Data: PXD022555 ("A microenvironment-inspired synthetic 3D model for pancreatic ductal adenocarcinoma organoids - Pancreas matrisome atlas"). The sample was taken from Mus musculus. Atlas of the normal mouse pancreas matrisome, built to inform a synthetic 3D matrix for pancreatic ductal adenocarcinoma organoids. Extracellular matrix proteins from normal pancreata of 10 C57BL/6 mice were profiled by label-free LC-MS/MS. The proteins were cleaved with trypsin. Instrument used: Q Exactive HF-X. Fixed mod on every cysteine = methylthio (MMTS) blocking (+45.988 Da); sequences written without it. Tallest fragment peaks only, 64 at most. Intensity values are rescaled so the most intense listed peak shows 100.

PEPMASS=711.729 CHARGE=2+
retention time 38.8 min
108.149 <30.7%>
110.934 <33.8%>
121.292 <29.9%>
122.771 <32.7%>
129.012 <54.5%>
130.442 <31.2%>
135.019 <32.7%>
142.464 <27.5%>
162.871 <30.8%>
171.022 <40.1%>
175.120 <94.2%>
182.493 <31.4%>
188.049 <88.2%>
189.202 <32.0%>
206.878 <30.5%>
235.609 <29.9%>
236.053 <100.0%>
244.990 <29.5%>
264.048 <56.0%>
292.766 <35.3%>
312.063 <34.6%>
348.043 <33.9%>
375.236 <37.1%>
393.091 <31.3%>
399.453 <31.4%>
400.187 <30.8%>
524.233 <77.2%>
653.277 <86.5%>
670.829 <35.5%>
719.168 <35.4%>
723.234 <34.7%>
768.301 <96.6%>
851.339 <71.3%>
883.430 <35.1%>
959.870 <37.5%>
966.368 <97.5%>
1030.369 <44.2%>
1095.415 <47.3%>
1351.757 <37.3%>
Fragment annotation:
| m/z | ion |
|---|---|
| 175.120 | y1 |
| 375.236 | y3 |
| 524.233 | y4 |
| 653.277 | y5 |
| 768.301 | y6 |
| 1030.369 | y8 |
| 264.048 | b2 |
| 393.091 | b3 |
| 851.339 | y7-CH4SO |
| 966.368 | y8-CH4SO |
| 1095.415 | y9-CH4SO |
| 236.053 | a2 |
Rank 1: NCEDM(ox)DECSIR (0.99)
PTMs: oxidation on M5; Formula: C50H83N15O23S5; Calculated monoisotopic mass: 1421.4390 Da; Share of listed intensity explained: 46%; Bond coverage: 7 of 10; Protein match: Fibrillin-1 (Fbn1, Q61554); Residues: 571-581; Neutral mass: 1421.443 Da; Order taken from the database: N1-C2, D4-M5, S9-I10